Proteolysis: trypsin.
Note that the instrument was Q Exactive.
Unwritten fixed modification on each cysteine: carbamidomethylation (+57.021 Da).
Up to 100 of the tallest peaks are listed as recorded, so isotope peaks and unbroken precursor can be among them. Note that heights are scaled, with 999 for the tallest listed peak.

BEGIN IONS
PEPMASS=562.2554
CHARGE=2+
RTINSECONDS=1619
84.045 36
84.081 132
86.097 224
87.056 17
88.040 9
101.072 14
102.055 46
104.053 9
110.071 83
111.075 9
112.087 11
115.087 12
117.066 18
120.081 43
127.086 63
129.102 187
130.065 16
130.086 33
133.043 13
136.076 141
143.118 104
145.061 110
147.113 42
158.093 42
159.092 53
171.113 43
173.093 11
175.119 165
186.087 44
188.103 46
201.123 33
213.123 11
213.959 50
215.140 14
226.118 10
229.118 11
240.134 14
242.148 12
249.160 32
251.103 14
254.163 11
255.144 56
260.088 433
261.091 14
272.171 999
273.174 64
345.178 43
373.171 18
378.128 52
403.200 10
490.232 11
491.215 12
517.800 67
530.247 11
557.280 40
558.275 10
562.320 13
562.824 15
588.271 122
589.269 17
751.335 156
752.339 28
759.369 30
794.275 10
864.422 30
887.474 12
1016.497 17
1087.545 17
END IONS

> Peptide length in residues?
It contains 10 residues.

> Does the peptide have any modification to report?
None.

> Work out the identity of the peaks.
175.119: y1
272.171: y2
588.271: y5
751.335: y6
864.422: y7
490.232: y8++
145.061: b2
260.088: b3
373.171: b4
158.093: y1-NH3
254.163: y2-H2O
255.144: y2-NH3
117.066: a2
345.178: a4
201.123: internal-DL-CO
229.118: internal-DL
251.103: internal-YS
86.097: imm L/I
87.056: imm N
88.040: imm D
112.087: imm R-NH3
136.076: imm Y
261.091: b3 13C
273.174: y2 13C
752.339: y6 13C

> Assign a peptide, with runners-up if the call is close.
- SGDLYSNDPR [secure]

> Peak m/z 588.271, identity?
The signal at m/z 588.271 is annotated y5: the last 5 residues (SNDPR), charge 1+.

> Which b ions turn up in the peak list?
b2, b3 and b4.

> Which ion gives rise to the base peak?
m/z 272.171 is assigned as y2, that is, the last 2 residues (PR), charge 1+.

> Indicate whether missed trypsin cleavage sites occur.
It has none.